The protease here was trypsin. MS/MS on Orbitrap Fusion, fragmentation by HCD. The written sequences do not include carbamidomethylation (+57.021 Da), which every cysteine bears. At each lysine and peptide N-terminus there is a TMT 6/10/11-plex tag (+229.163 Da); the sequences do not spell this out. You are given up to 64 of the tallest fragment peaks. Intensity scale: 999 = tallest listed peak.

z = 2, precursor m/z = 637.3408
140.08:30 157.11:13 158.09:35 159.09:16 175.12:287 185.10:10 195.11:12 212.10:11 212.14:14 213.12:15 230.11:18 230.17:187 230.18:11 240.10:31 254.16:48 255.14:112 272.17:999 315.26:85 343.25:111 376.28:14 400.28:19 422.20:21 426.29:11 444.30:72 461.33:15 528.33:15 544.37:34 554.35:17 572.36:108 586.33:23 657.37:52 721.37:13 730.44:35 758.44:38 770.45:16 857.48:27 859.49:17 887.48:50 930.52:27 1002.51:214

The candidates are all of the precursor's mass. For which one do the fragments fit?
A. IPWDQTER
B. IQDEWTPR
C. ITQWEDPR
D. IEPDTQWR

C, sequence ITQWEDPR. Per candidate, the matched b and y ions number 2 for A, 5 for B, 8 for C and 2 for D.

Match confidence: 0.99
Peak assignments:
157.11 y1-H2O
158.09 y1-NH3
159.09 imm(W)
175.12 y1
212.10 int. TQ-H2O
230.11 int. TQ
230.17 tag ion
254.16 y2-H2O
255.14 y2-NH3
272.17 y2
315.26 a1
343.25 b1
426.29 b2-H2O
444.30 b2
544.37 a3
554.35 b3-H2O
572.36 b3
730.44 a4
758.44 b4
859.49 a5
887.48 b5
1002.51 b6